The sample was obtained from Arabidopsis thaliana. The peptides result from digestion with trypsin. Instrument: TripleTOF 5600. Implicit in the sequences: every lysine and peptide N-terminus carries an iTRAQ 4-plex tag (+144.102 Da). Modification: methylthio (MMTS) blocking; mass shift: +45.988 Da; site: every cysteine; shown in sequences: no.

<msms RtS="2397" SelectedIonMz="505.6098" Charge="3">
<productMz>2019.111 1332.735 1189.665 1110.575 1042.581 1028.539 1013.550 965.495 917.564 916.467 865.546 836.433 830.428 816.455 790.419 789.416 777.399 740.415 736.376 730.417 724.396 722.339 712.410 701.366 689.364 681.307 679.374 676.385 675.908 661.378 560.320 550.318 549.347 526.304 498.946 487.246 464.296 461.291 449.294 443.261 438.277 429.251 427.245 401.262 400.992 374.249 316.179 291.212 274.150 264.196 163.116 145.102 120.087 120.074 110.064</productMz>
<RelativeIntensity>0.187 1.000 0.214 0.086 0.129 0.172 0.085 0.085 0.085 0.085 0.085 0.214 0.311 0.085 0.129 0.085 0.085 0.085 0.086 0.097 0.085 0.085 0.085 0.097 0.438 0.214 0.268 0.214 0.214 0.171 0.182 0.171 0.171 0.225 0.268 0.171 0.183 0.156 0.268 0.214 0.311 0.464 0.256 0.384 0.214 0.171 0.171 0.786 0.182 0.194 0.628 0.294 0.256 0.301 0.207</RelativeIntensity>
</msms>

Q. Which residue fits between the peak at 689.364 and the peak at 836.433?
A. The difference is 147.069, which corresponds to phenylalanine (F), residue mass 147.068.

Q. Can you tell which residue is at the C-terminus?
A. K = lysine.

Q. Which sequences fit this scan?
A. GNIPYFETSAK (0.99)

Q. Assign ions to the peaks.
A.
y(1)	291.212
b(2)	316.179
a(3)	401.262
b(3)	429.251
b(4)	526.304
y(4)	550.318
y(5)	679.374
b(5)	689.364
b(6)	836.433
b(7)	965.495

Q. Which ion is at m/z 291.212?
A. The signal at m/z 291.212 is annotated y(1): the last residue (K), charge 1+.

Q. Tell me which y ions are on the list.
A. y1, y4 and y5.